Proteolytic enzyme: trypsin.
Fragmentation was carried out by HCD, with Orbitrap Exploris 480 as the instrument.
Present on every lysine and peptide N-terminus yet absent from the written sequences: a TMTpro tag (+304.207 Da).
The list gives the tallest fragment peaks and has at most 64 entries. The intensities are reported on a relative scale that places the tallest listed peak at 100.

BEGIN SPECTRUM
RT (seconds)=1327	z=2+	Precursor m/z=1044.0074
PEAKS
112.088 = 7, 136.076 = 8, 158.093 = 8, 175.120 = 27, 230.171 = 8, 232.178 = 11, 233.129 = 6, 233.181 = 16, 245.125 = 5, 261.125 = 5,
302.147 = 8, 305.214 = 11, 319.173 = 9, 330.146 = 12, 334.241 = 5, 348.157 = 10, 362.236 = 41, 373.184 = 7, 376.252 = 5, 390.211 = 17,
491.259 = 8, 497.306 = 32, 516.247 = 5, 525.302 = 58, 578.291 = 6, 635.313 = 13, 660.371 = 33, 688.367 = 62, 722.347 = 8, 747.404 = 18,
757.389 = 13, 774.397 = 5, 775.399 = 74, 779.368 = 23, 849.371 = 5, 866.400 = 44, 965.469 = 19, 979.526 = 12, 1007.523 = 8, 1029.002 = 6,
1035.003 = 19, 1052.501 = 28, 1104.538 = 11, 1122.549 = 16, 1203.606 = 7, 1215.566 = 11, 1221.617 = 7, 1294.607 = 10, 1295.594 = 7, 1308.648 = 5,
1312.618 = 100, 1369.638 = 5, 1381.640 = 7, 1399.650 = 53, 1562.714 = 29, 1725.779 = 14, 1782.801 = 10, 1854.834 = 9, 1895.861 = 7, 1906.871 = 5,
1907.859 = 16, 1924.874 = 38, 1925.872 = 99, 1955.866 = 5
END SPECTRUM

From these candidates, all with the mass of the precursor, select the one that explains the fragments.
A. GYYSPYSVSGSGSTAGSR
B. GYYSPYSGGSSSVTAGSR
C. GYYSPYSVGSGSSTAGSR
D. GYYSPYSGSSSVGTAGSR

Candidate A: GYYSPYSVSGSGSTAGSR.

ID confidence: 0.99
Assignments: [(1312.618, "y14"), (775.399, "b4"), (688.367, "b3"), (525.302, "b2"), (1399.650, "y15"), (866.400, "y10"), (362.236, "b1"), (660.371, "a3"), (497.306, "a2"), (1562.714, "y16"), (1052.501, "y12"), (175.120, "y1"), (779.368, "y9"), (1035.003, "precursor-H2O(2+)"), (965.469, "y11"), (747.404, "a4"), (390.211, "y4"), (1122.549, "b7"), (1725.779, "y17"), (635.313, "y7"), (757.389, "b4-H2O"), (330.146, "internal-YSP-H2O"), (1104.538, "b7-H2O"), (1215.566, "y13"), (305.214, "intact tag"), (1294.607, "y14-H2O"), (348.157, "internal-YSP"), (319.173, "y3"), (491.259, "y5"), (158.093, "y1-NH3"), (302.147, "y3-NH3"), (722.347, "y8"), (136.076, "immonium Y"), (1381.640, "y15-H2O"), (1203.606, "b8-H2O"), (1295.594, "y14-NH3"), (1221.617, "b8"), (112.088, "immonium R-NH3"), (373.184, "y4-NH3"), (233.129, "internal-PY-CO"), (578.291, "y6"), (1308.648, "b9"), (245.125, "y2-NH3"), (261.125, "internal-PY"), (849.371, "y10-NH3"), (334.241, "a1")]